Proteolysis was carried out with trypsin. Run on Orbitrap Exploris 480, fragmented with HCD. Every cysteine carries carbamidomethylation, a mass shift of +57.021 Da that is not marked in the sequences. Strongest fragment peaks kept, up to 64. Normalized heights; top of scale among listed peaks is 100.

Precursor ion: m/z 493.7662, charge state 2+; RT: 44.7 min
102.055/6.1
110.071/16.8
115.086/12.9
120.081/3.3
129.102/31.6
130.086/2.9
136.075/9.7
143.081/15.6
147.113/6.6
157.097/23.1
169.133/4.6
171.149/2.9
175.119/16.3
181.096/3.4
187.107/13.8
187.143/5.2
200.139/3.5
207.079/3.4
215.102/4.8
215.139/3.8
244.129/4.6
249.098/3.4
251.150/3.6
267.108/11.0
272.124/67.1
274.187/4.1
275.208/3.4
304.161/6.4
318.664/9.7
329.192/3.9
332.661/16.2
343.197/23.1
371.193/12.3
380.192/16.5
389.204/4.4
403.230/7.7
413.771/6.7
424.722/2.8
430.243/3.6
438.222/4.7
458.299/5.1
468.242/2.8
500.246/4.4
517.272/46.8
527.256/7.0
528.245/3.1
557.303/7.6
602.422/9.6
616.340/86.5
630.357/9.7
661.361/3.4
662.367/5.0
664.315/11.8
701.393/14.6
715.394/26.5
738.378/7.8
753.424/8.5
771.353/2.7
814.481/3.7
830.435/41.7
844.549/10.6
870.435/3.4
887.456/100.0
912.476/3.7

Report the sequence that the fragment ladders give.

In neutral form, the 2+ precursor at m/z 493.7662 has a mass of 985.518 Da.

y-ion series, C-terminus onward, starting at 19.018 (water plus a proton):
y1 175.119: +156.101 = R
y2 304.161: +129.042 = E
y3 403.230: +99.069 = V
y4 517.272: +114.042 = N
y5 616.340: +99.068 = V
y7 830.435: +214.095 = a gap that could be D + V
y8 887.456: +57.021 = G
Remainder from the last y ion to MH+: 99.07 = V

The b ladder begins at 1.007 (a proton) and is read from the N-terminus:
b(n) 157.097: +156.090 = a gap that could be R, or G + V
b(n) 272.124: +115.027 = D
b(n) 371.193: +99.069 = V

This spectrum was matched to VGDVVNVER, which has a computed mass of 985.519 Da.

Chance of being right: 99%
What each peak is:
- imm. E, 102.06
- a2, 129.10
- b2, 157.10
- y1, 175.12
- int(DV-CO), 187.11
- int(DV), 215.10
- a3, 244.13
- b3, 272.12
- y2, 304.16
- a4, 343.20
- b4, 371.19
- y3, 403.23
- y4-NH3, 500.25
- y4, 517.27
- y5, 616.34
- y7, 830.44
- y8-NH3, 870.44
- y8, 887.46
Likely also present: RPDASHLASLTPGR, charge 3, m/z 493.27; its peaks: y3 329.19, y4 430.24, b5 527.26, y6 630.36, b6 664.32, y7 701.39, y8 814.48